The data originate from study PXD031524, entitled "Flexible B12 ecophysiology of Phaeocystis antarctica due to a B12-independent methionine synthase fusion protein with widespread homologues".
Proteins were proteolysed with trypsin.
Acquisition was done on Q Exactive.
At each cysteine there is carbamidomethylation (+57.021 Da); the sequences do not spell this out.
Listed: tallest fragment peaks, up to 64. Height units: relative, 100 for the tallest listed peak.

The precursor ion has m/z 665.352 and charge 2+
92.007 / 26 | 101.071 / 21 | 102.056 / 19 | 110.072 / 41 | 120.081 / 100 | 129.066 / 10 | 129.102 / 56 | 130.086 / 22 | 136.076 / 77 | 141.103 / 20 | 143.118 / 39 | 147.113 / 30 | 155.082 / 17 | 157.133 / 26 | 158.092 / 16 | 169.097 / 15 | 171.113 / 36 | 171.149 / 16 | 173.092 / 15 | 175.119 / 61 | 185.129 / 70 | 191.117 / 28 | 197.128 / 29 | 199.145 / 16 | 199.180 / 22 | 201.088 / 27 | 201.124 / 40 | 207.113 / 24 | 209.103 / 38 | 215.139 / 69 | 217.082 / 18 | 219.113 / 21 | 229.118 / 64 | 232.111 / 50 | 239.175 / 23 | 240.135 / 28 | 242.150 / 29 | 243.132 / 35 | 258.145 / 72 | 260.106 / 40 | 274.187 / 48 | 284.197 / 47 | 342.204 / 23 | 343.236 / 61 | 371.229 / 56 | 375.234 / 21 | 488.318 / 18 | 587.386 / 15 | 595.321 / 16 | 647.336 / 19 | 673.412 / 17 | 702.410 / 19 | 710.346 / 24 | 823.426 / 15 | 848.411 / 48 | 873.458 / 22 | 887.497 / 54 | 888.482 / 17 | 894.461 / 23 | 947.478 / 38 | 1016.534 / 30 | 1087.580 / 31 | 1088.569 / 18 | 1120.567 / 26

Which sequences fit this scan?
ELAEGQDVLSLR
Estimated confidence: confident

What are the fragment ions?
* 175.119 = y1 +R
* 375.234 = y3 +SL
* 488.318 = y4 +L
* 587.386 = y5 +V
* 702.410 = y6 +D
* 887.497 = y8 +GQ
* 1016.534 = y9 +E
* 1087.580 = y10 +A
* 243.132 = b2 +EL
* 158.092 = y1-17
* 102.056 = a1
* 215.139 = a2
* 101.071 = Q immonium